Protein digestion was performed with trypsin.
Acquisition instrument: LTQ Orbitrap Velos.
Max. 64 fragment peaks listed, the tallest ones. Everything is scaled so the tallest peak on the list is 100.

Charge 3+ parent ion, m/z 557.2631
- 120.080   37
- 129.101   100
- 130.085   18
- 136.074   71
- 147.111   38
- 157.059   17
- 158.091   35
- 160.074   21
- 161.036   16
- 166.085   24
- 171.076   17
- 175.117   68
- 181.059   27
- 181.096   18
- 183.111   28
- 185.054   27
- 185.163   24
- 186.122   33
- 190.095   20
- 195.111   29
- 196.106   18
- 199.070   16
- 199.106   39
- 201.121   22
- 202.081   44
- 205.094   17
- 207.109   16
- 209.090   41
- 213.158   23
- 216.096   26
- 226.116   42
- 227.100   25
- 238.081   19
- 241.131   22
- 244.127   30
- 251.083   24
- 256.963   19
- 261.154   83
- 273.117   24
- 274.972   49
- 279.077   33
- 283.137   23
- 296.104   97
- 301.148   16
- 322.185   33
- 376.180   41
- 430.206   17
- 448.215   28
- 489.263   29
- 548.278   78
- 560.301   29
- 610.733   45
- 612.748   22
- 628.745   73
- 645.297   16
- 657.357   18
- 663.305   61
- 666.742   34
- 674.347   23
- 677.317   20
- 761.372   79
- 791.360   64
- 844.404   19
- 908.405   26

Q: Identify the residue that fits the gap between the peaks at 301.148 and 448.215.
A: The distance between the peaks is 147.067, which fits the residue mass of phenylalanine (F), 147.068.

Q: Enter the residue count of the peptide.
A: Its length is 15 residues.

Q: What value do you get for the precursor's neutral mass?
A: The neutral mass is 1668.767 Da, from (m/z − 1.00728) × 3.

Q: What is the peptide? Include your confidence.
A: DGKFSQVM[+15.9949]SNALDNK
Certainty: 0.99

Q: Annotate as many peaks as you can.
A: 147.111 [y1], 261.154 [y2], 376.180 [y3], 489.263 [y4], 560.301 [y5], 674.347 [y6], 761.372 [y7], 908.405 [y8], 301.148 [b3], 448.215 [b4], 663.305 [b6], 129.101 [y1-H2O], 130.085 [y1-NH3], 244.127 [y2-NH3], 844.404 [y8-CH4SO], 283.137 [b3-H2O], 430.206 [b4-H2O], 216.096 [b4-NH3 2+], 645.297 [b6-H2O], 273.117 [internal-SNA], 120.080 [imm F]

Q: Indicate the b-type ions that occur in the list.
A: b3, b4 and b6.